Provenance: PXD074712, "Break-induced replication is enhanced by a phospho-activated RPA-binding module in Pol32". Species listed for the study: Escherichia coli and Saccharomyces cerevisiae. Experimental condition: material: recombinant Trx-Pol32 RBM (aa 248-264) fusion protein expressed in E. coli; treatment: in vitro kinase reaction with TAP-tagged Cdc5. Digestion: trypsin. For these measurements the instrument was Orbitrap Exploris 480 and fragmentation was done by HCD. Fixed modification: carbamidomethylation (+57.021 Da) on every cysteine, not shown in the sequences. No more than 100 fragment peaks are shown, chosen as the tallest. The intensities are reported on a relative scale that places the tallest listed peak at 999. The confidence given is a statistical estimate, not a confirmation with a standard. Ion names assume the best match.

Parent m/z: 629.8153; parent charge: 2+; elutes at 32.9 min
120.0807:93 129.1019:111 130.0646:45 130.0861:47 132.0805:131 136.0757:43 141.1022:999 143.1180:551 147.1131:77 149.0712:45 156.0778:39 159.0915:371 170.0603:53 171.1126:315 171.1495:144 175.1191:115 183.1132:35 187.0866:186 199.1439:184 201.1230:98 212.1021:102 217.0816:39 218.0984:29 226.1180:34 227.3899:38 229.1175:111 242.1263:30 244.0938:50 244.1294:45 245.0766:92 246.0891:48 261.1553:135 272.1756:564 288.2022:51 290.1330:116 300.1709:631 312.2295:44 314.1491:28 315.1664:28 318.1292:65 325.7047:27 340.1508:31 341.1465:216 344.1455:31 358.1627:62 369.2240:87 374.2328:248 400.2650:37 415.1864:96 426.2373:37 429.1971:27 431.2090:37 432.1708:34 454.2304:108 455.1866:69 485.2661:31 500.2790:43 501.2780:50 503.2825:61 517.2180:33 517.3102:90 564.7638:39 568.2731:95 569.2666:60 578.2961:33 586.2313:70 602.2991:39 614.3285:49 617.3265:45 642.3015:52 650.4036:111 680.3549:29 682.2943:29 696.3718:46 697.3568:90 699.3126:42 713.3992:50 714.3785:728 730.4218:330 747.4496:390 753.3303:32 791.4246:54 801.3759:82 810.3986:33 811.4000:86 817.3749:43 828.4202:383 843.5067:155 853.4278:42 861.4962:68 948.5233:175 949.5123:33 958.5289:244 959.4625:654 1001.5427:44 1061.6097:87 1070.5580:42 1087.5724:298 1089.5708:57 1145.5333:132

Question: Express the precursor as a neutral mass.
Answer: The expression (m/z − 1.00728) × 2 evaluates to 1257.616 Da.

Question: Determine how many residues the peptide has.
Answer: It has 10 residues.

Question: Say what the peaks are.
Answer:
129.1019: y(1)-H2O
130.0861: y(1)-NH3
147.1131: y(1)
159.0915: Imm-W
244.1294: y(2)-NH3
261.1553: y(2)
272.1756: a(2)
300.1709: b(2)
341.1465: int. PNE
431.2090: b(3)
432.1708: int. WMN
454.2304: int. PNEL
455.1866: int. NPNE
485.2661: y(4)-H2O
503.2825: y(4)
564.7638: y(9)-NH3²⁺
568.2731: int. PNELN
617.3265: y(5)
642.3015: b(5)
696.3718: y(6)-H2O
697.3568: y(6)-NH3
714.3785: y(6)
811.4000: y(7)-NH3
828.4202: y(7)
959.4625: y(8)
1145.5333: y(9)

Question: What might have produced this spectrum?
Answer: {"IWMNPNELNK": "99%"}
Likely co-fragmented peptide: AVEDLVNTQIR, charge 2, m/z 629.34; its peaks: b(2) 171.1126, y(1) 175.1191, y(2) 288.2022, y(4) 517.3102, y(6) 730.4218, y(7) 843.5067, y(8) 958.5289, y(9) 1087.5724